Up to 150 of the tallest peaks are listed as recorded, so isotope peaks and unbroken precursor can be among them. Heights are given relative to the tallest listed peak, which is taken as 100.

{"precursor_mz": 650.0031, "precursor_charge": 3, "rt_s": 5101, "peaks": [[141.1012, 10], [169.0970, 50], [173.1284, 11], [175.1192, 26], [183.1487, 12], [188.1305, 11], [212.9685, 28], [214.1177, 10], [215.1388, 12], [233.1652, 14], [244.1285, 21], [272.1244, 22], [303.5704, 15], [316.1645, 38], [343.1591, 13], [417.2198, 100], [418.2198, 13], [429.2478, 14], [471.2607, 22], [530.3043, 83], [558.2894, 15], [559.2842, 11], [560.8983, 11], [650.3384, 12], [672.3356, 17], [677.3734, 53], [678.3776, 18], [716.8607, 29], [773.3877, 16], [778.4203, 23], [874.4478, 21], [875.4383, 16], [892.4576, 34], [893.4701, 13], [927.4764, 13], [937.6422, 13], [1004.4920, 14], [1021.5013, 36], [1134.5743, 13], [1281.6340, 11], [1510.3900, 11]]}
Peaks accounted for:
175.1192	y1+ +R
417.2198	y4+ +GNA
530.3043	y5+ +I
677.3734	y6+ +F
778.4203	y7+ +T
892.4576	y8+ +N
1021.5013	y9+ +E
1134.5743	y10+ +L
1281.6340	y11+ +F
272.1244	b3+ +DGV
927.4764	b10+
874.4478	y8-H2O+
875.4383	y8-NH3+
1004.4920	y9-NH3+
559.2842	y10-NH3++
716.8607	y13-NH3++
244.1285	a3+
141.1012	internal-PA-CO
169.0970	internal-PA
214.1177	internal-GVG
316.1645	internal-PAF
429.2478	internal-LPAF
558.2894	internal-PAFLE
672.3356	internal-PAFLEN
418.2198	y4+ 13C
678.3776	y6+ 13C
Assignment: DGVGGLPAFLENTFIGNAR [almost certain, 99%]
Molecular formula: C87H134N24O27
Theoretical neutral mass: 1946.9850 Da
Error: +1.3 ppm
Intensity explained: 77%
Backbone bonds with an ion: 10 of 18
Protein: U8 snoRNA-decapping enzyme (NUDT16, A1A4Q9)

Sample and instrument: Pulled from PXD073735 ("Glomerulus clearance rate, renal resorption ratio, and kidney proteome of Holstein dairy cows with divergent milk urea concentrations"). Taxon: Bos taurus. Sample details: strain: German Holstein; material: kidney cortex and medulla; medium: total mixed ration, 15% crude protein. Proteolytic enzyme: trypsin. Spectrometer: Q Exactive HF.